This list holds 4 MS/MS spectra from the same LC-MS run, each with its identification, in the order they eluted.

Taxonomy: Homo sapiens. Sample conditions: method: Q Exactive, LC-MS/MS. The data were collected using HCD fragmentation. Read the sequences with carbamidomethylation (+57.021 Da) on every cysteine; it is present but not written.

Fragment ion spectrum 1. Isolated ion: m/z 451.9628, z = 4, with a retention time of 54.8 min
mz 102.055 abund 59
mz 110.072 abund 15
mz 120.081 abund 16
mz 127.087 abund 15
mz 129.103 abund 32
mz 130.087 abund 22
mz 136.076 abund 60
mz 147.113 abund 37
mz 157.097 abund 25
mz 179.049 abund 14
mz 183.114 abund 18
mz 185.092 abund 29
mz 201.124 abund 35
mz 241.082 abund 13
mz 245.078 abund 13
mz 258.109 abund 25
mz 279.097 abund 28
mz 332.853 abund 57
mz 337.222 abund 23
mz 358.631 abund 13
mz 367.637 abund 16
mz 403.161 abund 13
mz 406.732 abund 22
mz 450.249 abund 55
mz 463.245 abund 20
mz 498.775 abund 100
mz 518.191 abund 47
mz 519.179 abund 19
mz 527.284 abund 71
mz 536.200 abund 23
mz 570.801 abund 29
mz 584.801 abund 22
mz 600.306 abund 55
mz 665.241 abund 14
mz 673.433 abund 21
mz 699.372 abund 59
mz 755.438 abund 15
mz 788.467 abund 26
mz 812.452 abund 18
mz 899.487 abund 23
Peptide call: QEYDESGPSIVHRKC (99%)
Formula: C75H117N23O27S
Intensity explained: 77%
Ion assignments: 179.049 y1, 463.245 y3, 600.306 y4, 699.372 y5, 812.452 y6, 406.732 y6++, 899.487 y7, 450.249 y7++, 498.775 y8++, 332.853 y8+++, 527.284 y9++, 570.801 y10++, 258.109 b2, 536.200 b4, 665.241 b5, 241.082 b2-NH3, 403.161 b3-H2O, 518.191 b4-H2O, 157.097 internal PS-CO, 183.114 internal SI-H2O, 185.092 internal PS, 201.124 internal SI, 245.078 internal DE, 279.097 internal YD, 102.055 E immonium, 110.072 H immonium, 136.076 Y immonium

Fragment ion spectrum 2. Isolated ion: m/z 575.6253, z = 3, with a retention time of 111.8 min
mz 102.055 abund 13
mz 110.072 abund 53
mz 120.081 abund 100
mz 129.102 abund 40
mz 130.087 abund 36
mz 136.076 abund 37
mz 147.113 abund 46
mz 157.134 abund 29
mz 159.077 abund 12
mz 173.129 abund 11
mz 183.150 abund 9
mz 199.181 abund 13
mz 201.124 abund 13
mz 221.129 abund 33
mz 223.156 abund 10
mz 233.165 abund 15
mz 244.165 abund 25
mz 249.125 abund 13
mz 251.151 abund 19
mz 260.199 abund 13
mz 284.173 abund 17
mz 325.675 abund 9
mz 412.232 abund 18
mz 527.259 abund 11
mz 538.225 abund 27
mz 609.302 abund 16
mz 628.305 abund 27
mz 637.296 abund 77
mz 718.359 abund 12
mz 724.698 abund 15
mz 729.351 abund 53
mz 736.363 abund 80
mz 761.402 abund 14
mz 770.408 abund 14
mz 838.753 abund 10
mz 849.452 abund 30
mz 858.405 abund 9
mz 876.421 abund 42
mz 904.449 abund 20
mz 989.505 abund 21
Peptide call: HLGDDVVLFTTDGAHK (99%)
Formula: C76H117N21O25
Intensity explained: 74%
Ion assignments: 147.113 y1, 284.173 y2, 412.232 y4, 527.259 y5, 628.305 y6, 729.351 y7, 876.421 y8, 989.505 y9, 251.151 b2, 538.225 b5, 637.296 b6, 736.363 b7, 849.452 b8, 129.102 y1-H2O, 130.087 y1-NH3, 858.405 y8-H2O, 718.359 b7-H2O, 223.156 a2, 609.302 a6, 221.129 internal FT-CO, 249.125 internal FT, 110.072 H immonium, 120.081 F immonium

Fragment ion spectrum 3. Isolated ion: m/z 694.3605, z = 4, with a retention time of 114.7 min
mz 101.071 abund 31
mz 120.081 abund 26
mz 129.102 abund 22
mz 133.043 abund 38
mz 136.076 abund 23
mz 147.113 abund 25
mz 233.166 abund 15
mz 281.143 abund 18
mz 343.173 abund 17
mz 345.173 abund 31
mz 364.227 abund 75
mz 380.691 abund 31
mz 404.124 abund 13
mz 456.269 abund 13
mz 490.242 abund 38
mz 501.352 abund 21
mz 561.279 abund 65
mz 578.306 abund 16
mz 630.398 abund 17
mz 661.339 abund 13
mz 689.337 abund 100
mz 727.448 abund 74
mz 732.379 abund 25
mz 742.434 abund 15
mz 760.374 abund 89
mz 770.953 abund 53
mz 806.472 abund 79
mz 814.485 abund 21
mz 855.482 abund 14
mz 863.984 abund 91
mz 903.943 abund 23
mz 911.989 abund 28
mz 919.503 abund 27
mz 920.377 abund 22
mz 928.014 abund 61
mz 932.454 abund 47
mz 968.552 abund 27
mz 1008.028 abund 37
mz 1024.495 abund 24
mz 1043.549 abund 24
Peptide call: RADFAQACQDAGVRFIGPSPEVVRK (99%)
Formula: C120H192N38O36S
Intensity explained: 91%
Ion assignments: 147.113 y1, 501.352 y4, 630.398 y5, 727.448 y6, 364.227 y6++, 814.485 y7, 456.269 y8++, 968.552 y9, 770.953 y14++, 806.472 y15++, 863.984 y16++, 928.014 y17++, 1008.028 y18++, 1043.549 y19++, 343.173 b3, 490.242 b4, 561.279 b5, 281.143 b5++, 689.337 b6, 345.173 b6++, 760.374 b7, 380.691 b7++, 903.943 b16++, 932.454 b17++, 1024.495 b19++, 129.102 y1-H2O, 919.503 y17-NH3++, 661.339 a6, 732.379 a7, 404.124 internal CQD, 101.071 Q immonium, 120.081 F immonium, 133.043 C(cam) immonium

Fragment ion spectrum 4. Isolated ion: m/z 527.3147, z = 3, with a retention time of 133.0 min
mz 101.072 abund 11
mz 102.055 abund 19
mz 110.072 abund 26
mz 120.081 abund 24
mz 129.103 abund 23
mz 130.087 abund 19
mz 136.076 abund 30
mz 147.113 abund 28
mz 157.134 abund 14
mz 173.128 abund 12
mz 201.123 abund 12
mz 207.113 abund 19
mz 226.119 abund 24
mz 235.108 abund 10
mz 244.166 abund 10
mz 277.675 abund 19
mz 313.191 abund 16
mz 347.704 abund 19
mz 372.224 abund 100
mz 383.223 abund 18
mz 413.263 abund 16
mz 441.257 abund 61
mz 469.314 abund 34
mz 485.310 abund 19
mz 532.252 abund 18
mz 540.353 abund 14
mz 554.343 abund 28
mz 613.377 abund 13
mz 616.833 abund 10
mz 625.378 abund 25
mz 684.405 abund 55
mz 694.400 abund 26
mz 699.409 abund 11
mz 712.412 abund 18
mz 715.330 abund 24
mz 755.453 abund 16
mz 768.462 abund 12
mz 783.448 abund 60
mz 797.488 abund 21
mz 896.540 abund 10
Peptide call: RANVIASALAQIPQK (99%)
Formula: C69H122N22O20
Intensity explained: 67%
Ion assignments: 147.113 y1, 372.224 y3, 485.310 y4, 684.405 y6, 797.488 y7, 441.257 b4, 554.343 b5, 277.675 b5++, 625.378 b6, 313.191 b6++, 712.412 b7, 783.448 b8, 896.540 b9, 129.103 y1-H2O, 130.087 y1-NH3, 694.400 b7-H2O, 347.704 b7-H2O++, 383.223 b8-H2O++, 413.263 a4, 755.453 a8, 226.119 internal PQ, 101.072 Q immonium